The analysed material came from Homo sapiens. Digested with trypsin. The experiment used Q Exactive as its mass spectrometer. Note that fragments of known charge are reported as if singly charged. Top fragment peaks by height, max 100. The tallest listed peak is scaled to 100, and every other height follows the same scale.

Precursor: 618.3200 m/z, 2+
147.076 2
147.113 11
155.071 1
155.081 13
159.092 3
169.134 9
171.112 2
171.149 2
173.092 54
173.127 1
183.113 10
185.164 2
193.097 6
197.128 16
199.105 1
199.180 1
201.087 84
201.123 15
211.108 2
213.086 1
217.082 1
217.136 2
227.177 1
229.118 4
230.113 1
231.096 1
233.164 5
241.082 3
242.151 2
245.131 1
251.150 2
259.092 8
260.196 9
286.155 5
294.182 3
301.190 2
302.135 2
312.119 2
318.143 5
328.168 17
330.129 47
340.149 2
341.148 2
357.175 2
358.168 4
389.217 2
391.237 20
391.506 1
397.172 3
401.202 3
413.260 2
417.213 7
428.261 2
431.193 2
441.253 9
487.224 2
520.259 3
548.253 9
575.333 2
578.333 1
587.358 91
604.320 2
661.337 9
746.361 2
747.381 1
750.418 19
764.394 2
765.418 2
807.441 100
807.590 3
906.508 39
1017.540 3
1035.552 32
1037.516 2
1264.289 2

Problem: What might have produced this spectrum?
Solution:
1. AEEVGYPVMIK 99%

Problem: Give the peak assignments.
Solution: 807.44 -> y7, 587.36 -> y5, 201.09 -> b2, 173.09 -> a2, 330.13 -> b3, 906.51 -> y8, 1035.55 -> y9, 391.24 -> y3, 750.42 -> y6, 328.17 -> internal PVM, 197.13 -> internal PV, 201.12 -> internal EV-CO, 147.11 -> y1, 260.20 -> y2, 169.13 -> internal PV-CO, 441.25 -> internal PVMI, 259.09 -> internal EE, 417.21 -> internal VGYP, 318.14 -> internal GYP, 229.12 -> internal EV, 294.18 -> y5^2, 241.08 -> internal EE-H2O, 1017.54 -> y9-H2O, 217.14 -> internal MI-CO, 302.14 -> a3, 211.11 -> internal EV-H2O, 312.12 -> b3-H2O, 231.10 -> internal EE-CO, 245.13 -> internal MI

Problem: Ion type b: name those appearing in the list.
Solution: b2 and b3.

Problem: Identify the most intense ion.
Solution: m/z 807.441 is identified as y7, representing the last 7 residues (GYPVMIK), charge 1+.

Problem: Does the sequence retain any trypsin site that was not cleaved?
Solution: No, none.